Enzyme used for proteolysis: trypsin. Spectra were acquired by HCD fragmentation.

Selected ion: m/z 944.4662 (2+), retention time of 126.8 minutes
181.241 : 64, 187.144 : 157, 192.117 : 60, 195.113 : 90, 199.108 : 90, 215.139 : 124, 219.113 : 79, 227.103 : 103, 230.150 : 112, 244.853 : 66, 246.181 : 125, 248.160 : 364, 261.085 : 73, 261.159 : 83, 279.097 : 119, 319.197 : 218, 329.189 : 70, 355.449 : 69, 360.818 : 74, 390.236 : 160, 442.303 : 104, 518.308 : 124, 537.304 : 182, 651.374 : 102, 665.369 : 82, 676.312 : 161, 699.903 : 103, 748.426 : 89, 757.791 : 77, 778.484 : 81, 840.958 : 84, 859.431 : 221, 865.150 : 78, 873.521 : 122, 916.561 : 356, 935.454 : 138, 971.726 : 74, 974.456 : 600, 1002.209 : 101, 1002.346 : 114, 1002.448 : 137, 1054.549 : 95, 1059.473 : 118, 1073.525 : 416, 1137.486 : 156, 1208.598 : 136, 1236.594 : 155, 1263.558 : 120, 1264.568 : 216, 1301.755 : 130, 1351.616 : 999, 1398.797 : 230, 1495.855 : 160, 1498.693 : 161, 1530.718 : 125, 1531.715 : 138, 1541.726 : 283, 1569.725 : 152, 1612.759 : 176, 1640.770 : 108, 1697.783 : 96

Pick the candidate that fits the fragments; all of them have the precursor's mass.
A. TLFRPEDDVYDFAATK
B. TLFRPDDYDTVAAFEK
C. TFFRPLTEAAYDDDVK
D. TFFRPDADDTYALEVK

TLFRPEDDVYDFAATK, option A. Matched b and y fragment ions: 15 for A, 3 for B, 1 for C and 1 for D.

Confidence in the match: 90%
Matched peaks: 187.144 a2+, 199.108 PE-CO internal, 215.139 b2+, 219.113 FA internal, 227.103 PE internal, 230.150 y2-H2O+, 248.160 y2+, 261.159 LF internal, 279.097 YD internal, 319.197 y3+, 390.236 y4+, 518.308 b4+, 537.304 y5+, 676.312 b11++, 859.431 b7+, 935.454 parent-H2O++, 974.456 b8+, 1073.525 b9+, 1208.598 a10+, 1236.594 b10+, 1351.616 b11+, 1498.693 b12+, 1541.726 a13+, 1569.725 b13+, 1612.759 a14+, 1640.770 b14+
Another precursor seems to contribute: VAVSPGIGFGTYGDEYVR, charge 2, m/z 943.97; its peaks: 1002.448 y8+, 1059.473 y9+, 1263.558 y11+, 1530.718 y14+